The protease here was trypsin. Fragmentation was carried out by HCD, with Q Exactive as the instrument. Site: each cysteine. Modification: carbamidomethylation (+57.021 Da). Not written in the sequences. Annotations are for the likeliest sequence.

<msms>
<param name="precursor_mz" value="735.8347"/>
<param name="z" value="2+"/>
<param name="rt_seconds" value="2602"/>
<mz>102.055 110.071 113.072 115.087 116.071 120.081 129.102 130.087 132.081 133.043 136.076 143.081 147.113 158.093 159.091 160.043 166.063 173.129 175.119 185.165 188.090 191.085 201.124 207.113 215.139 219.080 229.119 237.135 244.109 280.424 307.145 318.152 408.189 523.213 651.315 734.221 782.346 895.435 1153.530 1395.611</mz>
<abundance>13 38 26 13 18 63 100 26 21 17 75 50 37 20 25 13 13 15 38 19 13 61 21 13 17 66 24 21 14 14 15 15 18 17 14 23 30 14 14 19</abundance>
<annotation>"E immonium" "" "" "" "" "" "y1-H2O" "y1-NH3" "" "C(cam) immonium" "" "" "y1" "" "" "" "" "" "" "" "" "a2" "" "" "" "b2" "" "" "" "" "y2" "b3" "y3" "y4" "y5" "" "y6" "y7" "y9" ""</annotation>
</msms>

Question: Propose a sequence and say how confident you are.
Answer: SMVEEIMKDTCK
Certainty: 0.99

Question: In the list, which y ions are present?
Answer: y1, y2, y3, y4, y5, y6, y7 and y9.

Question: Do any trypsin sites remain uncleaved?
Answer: Yes, 1; the enzyme did not cut after K8.

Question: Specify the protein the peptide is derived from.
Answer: UDP-glucose 4-epimerase (RRG08_002050, A0AAE1DHQ6), residues 161 to 172.

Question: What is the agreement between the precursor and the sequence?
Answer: m/z (calc) = 735.8355; error = -1.1 ppm.